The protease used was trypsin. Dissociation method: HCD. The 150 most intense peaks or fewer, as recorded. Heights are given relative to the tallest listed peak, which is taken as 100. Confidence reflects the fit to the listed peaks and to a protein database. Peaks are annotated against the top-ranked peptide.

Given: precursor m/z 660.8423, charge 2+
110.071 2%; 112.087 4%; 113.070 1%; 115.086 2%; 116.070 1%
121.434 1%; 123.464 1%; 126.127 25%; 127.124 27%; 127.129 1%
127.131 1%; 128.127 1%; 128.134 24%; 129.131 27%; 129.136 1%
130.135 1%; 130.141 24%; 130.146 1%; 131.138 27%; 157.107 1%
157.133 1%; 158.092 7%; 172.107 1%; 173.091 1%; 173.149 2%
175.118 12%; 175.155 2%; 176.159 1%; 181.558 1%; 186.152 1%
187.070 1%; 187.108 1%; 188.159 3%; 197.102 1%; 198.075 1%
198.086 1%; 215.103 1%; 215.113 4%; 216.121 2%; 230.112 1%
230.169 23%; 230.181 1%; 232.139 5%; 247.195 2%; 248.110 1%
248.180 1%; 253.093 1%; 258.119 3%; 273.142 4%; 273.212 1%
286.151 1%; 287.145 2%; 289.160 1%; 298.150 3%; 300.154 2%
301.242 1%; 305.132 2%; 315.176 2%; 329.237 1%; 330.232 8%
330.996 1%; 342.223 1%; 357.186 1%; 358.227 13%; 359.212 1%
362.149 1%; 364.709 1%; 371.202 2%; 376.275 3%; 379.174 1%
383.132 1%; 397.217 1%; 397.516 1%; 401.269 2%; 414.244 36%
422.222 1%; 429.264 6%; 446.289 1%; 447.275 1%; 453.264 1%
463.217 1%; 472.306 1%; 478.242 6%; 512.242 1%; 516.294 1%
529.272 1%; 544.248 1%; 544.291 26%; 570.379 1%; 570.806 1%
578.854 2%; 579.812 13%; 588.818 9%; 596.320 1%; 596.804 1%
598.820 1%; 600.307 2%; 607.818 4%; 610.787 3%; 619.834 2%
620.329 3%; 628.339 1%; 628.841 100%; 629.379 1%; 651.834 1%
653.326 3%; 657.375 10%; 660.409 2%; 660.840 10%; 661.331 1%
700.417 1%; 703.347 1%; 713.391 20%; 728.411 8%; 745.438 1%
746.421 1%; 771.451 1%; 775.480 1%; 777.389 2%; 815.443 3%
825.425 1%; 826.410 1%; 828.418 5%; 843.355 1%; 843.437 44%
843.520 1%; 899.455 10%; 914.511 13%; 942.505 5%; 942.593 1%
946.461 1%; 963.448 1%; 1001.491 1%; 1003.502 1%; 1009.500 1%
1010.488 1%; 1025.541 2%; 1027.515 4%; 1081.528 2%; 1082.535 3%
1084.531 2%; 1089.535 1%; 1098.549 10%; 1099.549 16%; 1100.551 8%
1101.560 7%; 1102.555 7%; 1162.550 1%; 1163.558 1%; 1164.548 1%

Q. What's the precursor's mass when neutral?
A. The calculation (m/z − 1.00728) × 2 returns 1319.670 Da.

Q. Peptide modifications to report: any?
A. Yes, the peptide bears a TMT 6/10/11-plex tag on the N-terminus and oxidation on M8.

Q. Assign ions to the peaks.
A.
175.118: y1
232.139: y2
379.174: y3
478.242: y4
777.389: y7
963.448: y9
358.227: b1
429.264: b2
544.291: b3
657.375: b4
728.411: b5
843.437: b6
942.505: b7
1089.535: b8
157.107: y1-H2O
158.092: y1-NH3
215.113: y2-NH3
315.176: y3-CH4SO
362.149: y3-NH3
414.244: y4-CH4SO
529.272: y5-CH4SO
600.307: y6-CH4SO
713.391: y7-CH4SO
828.418: y8-CH4SO
899.455: y9-CH4SO
825.425: b6-H2O
826.410: b6-NH3
1025.541: b8-CH4SO
330.232: a1
401.269: a2
516.294: a3
629.379: a4
700.417: a5
815.443: a6
914.511: a7
628.841: precursor-CH4SO++
651.834: precursor-H2O++
660.840: precursor++
300.154: internal-ADL
112.087: R-NH3 immonium
230.169: tag ion
126.127: tag reporter
127.124: tag reporter
127.129: tag reporter
127.131: tag reporter
128.127: tag reporter
128.134: tag reporter
129.131: tag reporter
129.136: tag reporter
130.135: tag reporter
130.141: tag reporter
130.146: tag reporter
131.138: tag reporter

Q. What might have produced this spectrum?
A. [+229.1629]-QADLADVM[+15.9949]GR 0.99